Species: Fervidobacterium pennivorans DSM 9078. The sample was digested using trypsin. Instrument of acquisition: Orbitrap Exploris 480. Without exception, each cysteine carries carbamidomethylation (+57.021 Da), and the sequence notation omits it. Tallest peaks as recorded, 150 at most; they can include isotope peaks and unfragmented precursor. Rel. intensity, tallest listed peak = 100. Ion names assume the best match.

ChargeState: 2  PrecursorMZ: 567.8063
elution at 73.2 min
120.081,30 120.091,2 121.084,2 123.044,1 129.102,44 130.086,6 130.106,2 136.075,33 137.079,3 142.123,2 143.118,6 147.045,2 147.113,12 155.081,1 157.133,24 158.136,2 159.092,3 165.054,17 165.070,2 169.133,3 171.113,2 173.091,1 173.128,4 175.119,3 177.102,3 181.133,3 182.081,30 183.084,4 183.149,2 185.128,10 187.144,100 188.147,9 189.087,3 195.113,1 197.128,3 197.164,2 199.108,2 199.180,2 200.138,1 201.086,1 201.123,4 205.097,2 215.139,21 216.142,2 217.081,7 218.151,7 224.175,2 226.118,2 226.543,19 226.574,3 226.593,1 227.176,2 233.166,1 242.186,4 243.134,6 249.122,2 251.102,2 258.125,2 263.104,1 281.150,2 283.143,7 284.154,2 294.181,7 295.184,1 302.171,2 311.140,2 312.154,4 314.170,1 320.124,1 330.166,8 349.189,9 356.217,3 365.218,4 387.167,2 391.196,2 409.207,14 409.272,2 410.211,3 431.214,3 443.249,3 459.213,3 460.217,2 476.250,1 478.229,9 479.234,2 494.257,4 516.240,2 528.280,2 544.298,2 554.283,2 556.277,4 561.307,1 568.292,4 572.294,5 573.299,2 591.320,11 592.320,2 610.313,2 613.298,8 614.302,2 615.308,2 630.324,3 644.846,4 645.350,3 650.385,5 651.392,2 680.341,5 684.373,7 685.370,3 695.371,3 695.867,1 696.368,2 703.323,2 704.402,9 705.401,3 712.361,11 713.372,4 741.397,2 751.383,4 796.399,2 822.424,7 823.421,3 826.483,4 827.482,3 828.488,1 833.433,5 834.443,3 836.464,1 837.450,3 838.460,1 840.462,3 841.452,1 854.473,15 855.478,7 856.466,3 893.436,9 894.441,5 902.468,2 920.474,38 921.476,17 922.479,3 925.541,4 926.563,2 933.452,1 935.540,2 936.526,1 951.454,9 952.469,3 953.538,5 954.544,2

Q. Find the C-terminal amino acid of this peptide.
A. Lysine, symbol K.

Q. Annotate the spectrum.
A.
y1 +K	147.11
y2 +A	218.15
y3 +M	349.19
y4 +E	478.23
y5 +I	591.32
y6 +I	704.40
y7 +E	833.43
y8 +S	920.47
b2 +TL	215.14
b3 +S	302.17
b4 +E	431.21
b5 +I	544.30
y1-H2O	129.10
y1-NH3	130.09
y2-H2O	200.14
y2-NH3	201.12
y8-H2O	902.47
b2-H2O	197.13
a2	187.14
int. LSE-H2O	312.15
int. LSE	330.17
int. EII	356.22
int. LSEI	443.25
y1-H2O isotope	130.11
a2 isotope	188.15
b2 isotope	216.14
y4 isotope	479.23
y5 isotope	592.32
y6 isotope	705.40
y7 isotope	834.44
y8 isotope	921.48
y8 2nd isotope	922.48

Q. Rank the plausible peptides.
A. {"TLSEIIEMAK": "99%"}
Looks chimeric with: ALEAAWEAFK, 2+, precursor 568.29. Ions: b2 185.13, y2 294.18, b3 314.17, y3 365.22, y4 494.26, y5 680.34, y8 951.45